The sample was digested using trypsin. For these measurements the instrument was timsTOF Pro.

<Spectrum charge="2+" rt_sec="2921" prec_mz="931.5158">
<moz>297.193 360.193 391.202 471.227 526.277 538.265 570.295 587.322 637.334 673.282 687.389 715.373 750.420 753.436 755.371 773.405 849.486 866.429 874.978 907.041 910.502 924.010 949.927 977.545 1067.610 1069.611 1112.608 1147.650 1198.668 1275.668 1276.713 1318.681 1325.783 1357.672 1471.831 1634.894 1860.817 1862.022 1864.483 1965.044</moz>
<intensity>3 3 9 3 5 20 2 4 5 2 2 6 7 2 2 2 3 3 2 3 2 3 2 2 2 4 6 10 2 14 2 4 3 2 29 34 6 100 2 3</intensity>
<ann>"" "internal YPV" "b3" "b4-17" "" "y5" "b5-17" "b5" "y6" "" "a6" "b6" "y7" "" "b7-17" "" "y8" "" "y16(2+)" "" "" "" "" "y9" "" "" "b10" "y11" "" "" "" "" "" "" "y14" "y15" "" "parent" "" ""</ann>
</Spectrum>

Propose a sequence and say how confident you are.
  LNYPVQGLQVLVGGNYK, 99%

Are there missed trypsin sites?
Zero missed sites.

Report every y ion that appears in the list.
y5, y6, y7, y8, y9, y11, y14, y15 and y16.